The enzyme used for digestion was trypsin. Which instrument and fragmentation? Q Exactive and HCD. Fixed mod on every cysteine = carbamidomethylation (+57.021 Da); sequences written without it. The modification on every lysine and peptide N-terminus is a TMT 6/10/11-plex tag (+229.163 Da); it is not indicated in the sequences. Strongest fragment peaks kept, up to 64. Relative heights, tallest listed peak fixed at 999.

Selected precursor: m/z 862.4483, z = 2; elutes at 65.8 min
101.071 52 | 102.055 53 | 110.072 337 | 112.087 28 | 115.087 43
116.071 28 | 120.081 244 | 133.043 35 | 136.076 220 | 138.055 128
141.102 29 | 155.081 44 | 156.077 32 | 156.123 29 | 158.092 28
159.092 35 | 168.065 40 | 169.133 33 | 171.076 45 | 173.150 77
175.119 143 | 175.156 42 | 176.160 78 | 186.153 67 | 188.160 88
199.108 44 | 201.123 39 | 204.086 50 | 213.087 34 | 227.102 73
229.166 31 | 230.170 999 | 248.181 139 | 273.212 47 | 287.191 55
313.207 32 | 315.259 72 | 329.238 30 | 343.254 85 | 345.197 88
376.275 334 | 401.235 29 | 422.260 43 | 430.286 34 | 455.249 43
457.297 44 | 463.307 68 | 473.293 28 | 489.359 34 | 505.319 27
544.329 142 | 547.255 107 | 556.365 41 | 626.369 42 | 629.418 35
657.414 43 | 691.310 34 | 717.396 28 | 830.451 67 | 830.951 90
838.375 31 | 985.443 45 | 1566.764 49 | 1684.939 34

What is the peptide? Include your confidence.
* DSDGSFFLYSK - almost certain

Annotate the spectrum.
y1 = 376.275; y2 = 463.307; y3 = 626.369; b1 = 345.197; b3 = 547.255; b5 = 691.310; b6 = 838.375; b7 = 985.443; imm. F = 120.081; imm. Y = 136.076; tag ion = 230.170

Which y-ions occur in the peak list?
y1, y2 and y3.

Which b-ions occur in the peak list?
b1, b3, b5, b6 and b7.

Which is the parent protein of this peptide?
Immunoglobulin gamma-1 heavy chain (P0DOX5), residues 401 to 411; the same sequence is also encoded elsewhere (other genes: 3).